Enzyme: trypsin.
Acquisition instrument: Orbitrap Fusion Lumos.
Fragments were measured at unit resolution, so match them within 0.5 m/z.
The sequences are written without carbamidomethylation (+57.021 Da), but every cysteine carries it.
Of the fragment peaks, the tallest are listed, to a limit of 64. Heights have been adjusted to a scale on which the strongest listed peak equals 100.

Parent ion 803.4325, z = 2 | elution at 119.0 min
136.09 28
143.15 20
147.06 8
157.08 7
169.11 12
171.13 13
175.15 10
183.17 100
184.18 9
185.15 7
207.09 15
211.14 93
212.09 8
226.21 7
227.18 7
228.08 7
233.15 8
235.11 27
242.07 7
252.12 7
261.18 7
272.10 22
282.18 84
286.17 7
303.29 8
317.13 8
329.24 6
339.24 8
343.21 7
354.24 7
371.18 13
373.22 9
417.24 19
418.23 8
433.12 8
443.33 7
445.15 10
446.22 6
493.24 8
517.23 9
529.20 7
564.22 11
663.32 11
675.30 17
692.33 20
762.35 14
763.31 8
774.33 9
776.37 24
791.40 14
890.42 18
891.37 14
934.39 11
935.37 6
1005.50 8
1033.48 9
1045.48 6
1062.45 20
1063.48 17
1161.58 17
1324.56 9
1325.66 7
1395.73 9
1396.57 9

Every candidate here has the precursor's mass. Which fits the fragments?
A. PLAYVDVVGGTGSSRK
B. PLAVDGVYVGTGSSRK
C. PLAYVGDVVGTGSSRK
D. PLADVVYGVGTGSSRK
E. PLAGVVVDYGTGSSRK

Answer: C, PLAYVGDVVGTGSSRK. Number of matched b and y ions: 11 for A, 9 for B, 15 for C, 9 for D and 9 for E.

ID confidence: 0.99
Fragment annotation:
mz,ion
183.17,a2
211.14,b2
282.18,b3
136.09,imm. Y
1062.45,y11
692.33,y7
417.24,a4
890.42,y9
1063.48,y11 M+1
675.30,y7-17
1161.58,y12
791.40,y8
663.32,y13^2+
445.15,b4
774.33,y8-17
1324.56,y13
1395.73,y14
373.22,y3-17
1396.57,y14 M+1
517.23,y5-17
303.29,y2
1005.50,y10
147.06,y1
1325.66,y13 M+1
286.17,y2-17
1045.48,y11-17